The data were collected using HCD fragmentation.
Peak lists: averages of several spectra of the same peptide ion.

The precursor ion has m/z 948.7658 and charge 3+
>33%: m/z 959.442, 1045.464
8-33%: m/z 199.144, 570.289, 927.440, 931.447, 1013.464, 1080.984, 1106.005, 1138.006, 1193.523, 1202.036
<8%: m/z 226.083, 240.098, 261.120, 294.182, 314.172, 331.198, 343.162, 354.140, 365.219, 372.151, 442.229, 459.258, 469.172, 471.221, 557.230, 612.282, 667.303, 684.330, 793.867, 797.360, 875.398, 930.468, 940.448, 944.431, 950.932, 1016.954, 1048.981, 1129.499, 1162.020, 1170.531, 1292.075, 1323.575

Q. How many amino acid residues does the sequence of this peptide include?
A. A total of 26 residues.

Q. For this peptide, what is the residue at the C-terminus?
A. K, that is, lysine.

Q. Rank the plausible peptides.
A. VVDQQNAGDPAYRPMSGNFANSC(cam)AFK
Conf.: almost certain

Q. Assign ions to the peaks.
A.
ion	m/z
y17++	959.442
y19++	1045.464
y21++	1138.006
y20++	1080.984
b2	199.144
y22++	1202.036
y22-NH3++	1193.523
b5	570.289
int DQQ	372.151
y18++	1016.954
b3	314.172
b4	442.229
y14++	793.867
y24++	1323.575
y15++	875.398
int VDQQ	471.221
y2	294.182
y3	365.219
int VDQ	343.162
b18++	950.932
b6	684.330
y21-NH3++	1129.499
y5	612.282
y7	797.360
y8	944.431